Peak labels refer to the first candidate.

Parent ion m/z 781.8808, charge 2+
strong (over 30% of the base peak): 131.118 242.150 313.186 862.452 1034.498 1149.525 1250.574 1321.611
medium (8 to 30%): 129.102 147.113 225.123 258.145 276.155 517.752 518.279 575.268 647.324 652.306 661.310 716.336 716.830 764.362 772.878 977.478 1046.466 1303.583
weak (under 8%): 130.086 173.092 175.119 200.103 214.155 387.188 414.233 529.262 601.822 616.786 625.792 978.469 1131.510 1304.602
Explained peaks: y1 at 147.113; y2 at 276.155; y4 at 518.279; y5 at 647.324; y7 at 862.452; y8 at 977.478; y9 at 1034.498; y9^2+ at 517.752; y10 at 1149.525; y10^2+ at 575.268; y11 at 1250.574; y11^2+ at 625.792; y12 at 1321.611; y12^2+ at 661.310; b2 at 242.150; b3 at 313.186; b4 at 414.233; b5 at 529.262; y1-H2O at 129.102; y1-NH3 at 130.086; y2-H2O at 258.145; y3-H2O at 387.188; y10-H2O at 1131.510; y11-H2O^2+ at 616.786; y12-H2O^2+ at 652.306; y13-H2O^2+ at 716.336; y13-NH3^2+ at 716.830; b2-NH3 at 225.123; a2 at 214.155; precursor-H2O^2+ at 772.878; internal AT at 173.092; internal QA at 200.103
Rank 1: LQATN[+0.9840]GDSKELEEK
Probability correct: 99%
Modifications: deamidation on N5
Monoisotopic mass: 1561.7471 Da
Share of listed intensity explained: 86%
Backbone bonds with an ion: 10 of 13
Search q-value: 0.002
From protein: Pyruvate, phosphate dikinase (Moth_0607, Q2RKV2)
Organism: Moorella thermoacetica
Measured neutral mass: 1561.747 Da
Order not shown by the fragments: L1-Q2, S8-K9, L11-E12

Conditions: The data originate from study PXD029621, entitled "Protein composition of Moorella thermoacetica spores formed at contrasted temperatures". Sample origin: Moorella thermoacetica ATCC 39073. The study asks how sporulation temperature affects the structure and protein composition of Moorella thermoacetica spores. Spores were produced at the optimal (55 °C) or low-limit (45 °C) temperature, and total spore protein extracts were compared by label-free shotgun proteomics on three biological replicates per temperature. The sample: strain: ATCC 39073; material: spores; treatment: sporulation at 55 °C; medium: meat liver agar; extract: total spore protein extract. The digesting enzyme was trypsin. Run on Exactive Plus, fragmented with HCD.